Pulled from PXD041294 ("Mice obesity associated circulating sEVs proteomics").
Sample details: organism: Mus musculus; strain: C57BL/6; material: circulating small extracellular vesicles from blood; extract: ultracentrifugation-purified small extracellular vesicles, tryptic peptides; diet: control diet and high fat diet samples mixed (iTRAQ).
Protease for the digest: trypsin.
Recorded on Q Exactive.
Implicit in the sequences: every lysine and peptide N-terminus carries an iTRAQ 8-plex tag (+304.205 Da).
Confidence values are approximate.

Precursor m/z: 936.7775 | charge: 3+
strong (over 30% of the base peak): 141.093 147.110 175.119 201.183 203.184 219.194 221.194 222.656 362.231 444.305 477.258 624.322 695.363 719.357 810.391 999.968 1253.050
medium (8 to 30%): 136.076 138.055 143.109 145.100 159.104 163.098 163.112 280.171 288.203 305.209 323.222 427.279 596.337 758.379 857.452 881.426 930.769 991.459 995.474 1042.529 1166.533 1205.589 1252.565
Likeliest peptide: GDFAN[+0.9840]ANNFDNTYGQVSEDLRR [very strong, 99%]
Molecular formula: C112[13C]7H178N35[15N]O43
Theoretical neutral mass: 2807.3054 Da
Explained intensity: 65%
Bonds covered: 11 of 21
Fragment annotation:
175.12  y(1)
444.31  y(3)
222.66  y(3)++
280.17  y(4)++
719.36  y(12)++
999.97  y(17)++
1166.53  y(20)++
362.23  b(1)
477.26  b(2)
624.32  b(3)
695.36  b(4)
810.39  b(5)
881.43  b(6)
995.47  b(7)
427.28  y(3)-NH3
758.38  y(6)-NH3
857.45  y(7)-NH3
1042.53  y(9)-NH3
1205.59  y(10)-NH3
991.46  y(17)-NH3++
596.34  a(3)
930.77  parent-H2O+++
136.08  immonium Y